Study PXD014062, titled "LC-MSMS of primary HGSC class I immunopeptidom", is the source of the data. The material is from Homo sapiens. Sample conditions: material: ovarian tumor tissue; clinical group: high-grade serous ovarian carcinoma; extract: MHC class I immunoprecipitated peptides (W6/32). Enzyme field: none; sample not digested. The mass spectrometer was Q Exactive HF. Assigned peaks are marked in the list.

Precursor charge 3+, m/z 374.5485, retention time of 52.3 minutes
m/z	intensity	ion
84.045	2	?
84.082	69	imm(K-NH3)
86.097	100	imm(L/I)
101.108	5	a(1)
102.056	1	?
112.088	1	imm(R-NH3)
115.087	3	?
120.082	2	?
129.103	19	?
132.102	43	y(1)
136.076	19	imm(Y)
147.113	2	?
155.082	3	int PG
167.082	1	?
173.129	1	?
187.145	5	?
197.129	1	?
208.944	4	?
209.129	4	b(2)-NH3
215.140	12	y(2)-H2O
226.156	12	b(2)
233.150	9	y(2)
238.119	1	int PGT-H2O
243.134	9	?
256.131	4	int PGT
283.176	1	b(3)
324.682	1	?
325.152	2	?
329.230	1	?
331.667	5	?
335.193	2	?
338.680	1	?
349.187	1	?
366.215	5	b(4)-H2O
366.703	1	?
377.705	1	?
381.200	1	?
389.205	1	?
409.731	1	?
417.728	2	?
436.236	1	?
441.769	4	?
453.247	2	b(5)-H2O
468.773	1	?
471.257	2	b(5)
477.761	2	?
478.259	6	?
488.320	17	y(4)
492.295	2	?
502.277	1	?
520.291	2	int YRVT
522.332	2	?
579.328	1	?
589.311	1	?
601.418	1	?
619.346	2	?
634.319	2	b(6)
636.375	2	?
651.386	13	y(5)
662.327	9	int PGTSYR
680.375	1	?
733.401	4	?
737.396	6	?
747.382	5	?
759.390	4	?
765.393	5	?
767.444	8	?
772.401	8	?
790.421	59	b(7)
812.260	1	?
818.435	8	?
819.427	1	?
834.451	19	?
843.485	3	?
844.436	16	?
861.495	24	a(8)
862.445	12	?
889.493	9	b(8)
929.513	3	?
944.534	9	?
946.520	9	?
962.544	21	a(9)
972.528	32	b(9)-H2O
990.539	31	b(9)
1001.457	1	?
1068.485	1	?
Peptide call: KPGTSYRVTL
Certainty: confident
Elemental formula: C50H84N14O15
Intensity explained: 69%
Bond coverage: 7 of 9
Organism: Homo sapiens
Residues the ladder does not order: K1-P2, T4-S5